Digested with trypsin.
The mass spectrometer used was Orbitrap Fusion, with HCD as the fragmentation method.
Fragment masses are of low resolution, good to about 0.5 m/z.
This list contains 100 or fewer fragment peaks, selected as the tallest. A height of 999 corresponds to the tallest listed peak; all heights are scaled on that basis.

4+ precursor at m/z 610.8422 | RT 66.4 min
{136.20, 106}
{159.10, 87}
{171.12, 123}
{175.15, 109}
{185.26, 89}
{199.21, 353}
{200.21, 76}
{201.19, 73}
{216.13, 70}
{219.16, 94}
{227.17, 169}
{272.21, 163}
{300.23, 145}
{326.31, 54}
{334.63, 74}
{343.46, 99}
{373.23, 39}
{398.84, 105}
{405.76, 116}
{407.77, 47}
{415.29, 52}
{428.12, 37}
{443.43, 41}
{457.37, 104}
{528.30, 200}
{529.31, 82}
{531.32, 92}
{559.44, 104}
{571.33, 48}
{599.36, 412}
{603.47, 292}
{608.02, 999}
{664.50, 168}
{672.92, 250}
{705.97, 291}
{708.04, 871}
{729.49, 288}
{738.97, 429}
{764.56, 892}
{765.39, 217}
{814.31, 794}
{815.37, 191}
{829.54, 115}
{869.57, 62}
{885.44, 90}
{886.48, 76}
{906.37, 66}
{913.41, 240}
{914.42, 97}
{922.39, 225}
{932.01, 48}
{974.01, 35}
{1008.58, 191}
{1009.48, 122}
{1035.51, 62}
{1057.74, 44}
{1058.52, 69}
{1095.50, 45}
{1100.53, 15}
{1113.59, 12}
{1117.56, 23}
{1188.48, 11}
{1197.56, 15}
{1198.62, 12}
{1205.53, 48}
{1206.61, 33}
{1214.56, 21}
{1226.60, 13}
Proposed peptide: RNSGLASQVISLPPFQVDLSRR 50%; alternatively RNSGLASQVISIPPFQVDLSRR 50%
Mass alone cannot separate the I and L versions.
Neutral mass: 2439.340 Da
Annotated peaks (first sequence): 136.20: b2++; 175.15: y1; 300.23: b6++; 373.23: y6++; 407.77: b8++; 415.29: b4; 443.43: y11+++; 457.37: b9++; 528.30: b5; 529.31: b5 M+1; 531.32: y4; 559.44: y9++; 571.33: a6; 599.36: b6; 608.02: y10++; 664.50: y11++; 708.04: y12++; 764.56: y13++; 814.31: b8 or y14++; 885.44: a9; 913.41: b9; 914.42: b9 M+1; 1008.58: b10-H2O; 1009.48: b10-H2O M+1; 1095.50: b11-H2O; 1113.59: b11; 1117.56: y9; 1214.56: y10; 1226.60: b12